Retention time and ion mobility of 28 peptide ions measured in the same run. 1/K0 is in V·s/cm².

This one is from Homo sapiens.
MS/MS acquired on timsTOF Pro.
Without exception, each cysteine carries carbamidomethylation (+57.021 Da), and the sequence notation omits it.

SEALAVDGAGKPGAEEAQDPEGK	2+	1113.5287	35.7	1.197
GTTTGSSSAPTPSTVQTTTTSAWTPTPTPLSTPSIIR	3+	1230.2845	79.0	1.188
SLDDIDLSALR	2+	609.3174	69.1	0.912
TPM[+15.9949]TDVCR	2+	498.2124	16.7	0.815
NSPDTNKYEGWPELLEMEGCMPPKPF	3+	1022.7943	93.1	1.040
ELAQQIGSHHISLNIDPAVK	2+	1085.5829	57.3	1.306
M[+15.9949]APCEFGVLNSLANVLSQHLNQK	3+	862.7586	99.8	1.083
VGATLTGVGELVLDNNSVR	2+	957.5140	76.7	1.268
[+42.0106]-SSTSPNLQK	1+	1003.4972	25.7	1.043
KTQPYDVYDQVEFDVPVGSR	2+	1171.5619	67.4	1.244
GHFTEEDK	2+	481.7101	0.1	0.810
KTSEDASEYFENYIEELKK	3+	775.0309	70.8	1.005
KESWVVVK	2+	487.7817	29.4	0.825
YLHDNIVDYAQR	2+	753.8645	42.3	1.020
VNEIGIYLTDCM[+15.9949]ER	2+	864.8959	61.2	1.087
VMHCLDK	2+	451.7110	10.2	0.804
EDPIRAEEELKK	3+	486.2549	30.7	0.762
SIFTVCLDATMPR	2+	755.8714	77.3	1.026
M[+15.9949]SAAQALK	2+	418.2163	10.8	0.791
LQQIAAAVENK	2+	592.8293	35.9	0.926
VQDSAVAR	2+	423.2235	8.2	0.775
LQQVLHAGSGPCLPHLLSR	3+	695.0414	57.0	0.932
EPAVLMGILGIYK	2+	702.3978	95.1	0.997
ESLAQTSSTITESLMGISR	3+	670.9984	84.0	0.932
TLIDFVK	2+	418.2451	58.6	0.772
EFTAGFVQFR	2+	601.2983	65.8	0.935
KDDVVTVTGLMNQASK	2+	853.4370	53.4	1.090
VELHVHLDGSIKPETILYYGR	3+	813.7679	68.8	0.987